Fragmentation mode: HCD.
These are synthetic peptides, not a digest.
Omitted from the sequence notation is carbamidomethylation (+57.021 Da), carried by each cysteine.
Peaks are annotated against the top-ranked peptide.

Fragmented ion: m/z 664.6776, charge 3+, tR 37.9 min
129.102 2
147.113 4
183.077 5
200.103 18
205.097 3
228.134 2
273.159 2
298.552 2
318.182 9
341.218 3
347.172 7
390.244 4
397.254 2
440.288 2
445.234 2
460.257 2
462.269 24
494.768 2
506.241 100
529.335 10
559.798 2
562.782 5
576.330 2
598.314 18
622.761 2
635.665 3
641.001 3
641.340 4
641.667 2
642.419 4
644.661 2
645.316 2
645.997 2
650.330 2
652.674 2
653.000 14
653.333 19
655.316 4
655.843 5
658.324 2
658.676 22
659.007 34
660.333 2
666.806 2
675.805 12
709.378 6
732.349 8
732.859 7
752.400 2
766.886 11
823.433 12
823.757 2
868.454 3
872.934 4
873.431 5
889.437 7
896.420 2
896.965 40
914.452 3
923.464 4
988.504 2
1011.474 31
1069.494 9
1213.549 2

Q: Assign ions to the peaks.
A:
m/z 147.113: y1
m/z 529.335: y5
m/z 642.419: y6
m/z 390.244: y7 2+
m/z 462.269: y9 2+
m/z 576.330: y11 2+
m/z 709.378: y13 2+
m/z 766.886: y14 2+
m/z 823.433: y15 2+
m/z 896.965: y16 2+
m/z 598.314: y16 3+
m/z 641.001: y17 3+
m/z 200.103: b2
m/z 347.172: b3
m/z 460.257: b4
m/z 1069.494: b9
m/z 1213.549: b11
m/z 675.805: b12 2+
m/z 732.349: b13 2+
m/z 872.934: b16 2+
m/z 923.464: b17 2+
m/z 129.102: y1-H2O
m/z 183.077: b2-NH3
m/z 666.806: b12-H2O 2+
m/z 914.452: b17-H2O 2+
m/z 658.676: parent-H2O 3+
m/z 659.007: parent-NH3 3+
m/z 641.340: y17 3+ 13C
m/z 873.431: b16 2+ 13C

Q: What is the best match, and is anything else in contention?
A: AQFLDHEIDGSHLPALTK
Est. probability: 99%
Alternative assignments: -